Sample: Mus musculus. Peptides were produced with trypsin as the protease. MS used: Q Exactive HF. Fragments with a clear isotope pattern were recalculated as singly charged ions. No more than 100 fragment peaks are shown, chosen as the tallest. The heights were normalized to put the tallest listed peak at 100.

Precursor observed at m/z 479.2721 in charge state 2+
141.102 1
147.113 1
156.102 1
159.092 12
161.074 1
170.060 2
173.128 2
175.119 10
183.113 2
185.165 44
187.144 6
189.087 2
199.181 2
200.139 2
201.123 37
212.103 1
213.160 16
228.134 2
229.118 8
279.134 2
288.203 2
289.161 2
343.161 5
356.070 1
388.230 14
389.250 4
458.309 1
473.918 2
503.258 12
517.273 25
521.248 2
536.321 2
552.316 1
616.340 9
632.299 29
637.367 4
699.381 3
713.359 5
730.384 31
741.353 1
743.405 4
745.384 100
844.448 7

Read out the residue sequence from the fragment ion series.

The precursor has m/z 479.2721 and charge 2+, which gives a neutral mass of 956.530 Da.

y ladder, starting at 19.018 for water plus a proton, read from the C-terminus:
y1 175.119: +156.101 = R
y3 388.230: +213.111 = possibly G + R, or N + V (order not shown)
y4 517.273: +129.043 = E
y5 632.299: +115.026 = D
y6 745.384: +113.085 = L/I
y7 844.448: +99.064 = V
Gap from the last y ion to MH+: 113.09 = L/I

These singly charged ions give only part of the sequence: LVLDE[gap 213.111]R. Read L as L or I.

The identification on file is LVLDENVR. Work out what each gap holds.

NV accounts for the 213.111 gap (calc. 213.111).
Its calculated mass is 956.529 Da, and the precursor gives 956.530.

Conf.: almost certain
Explained peaks: 175.119: y1 +R, 388.230: y3 +NV, 517.273: y4 +E, 632.299: y5 +D, 745.384: y6 +L, 844.448: y7 +V, 213.160: b2 +LV, 185.165: a2, 201.123: int. LD-CO, 229.118: int. LD, 343.161: int. ENV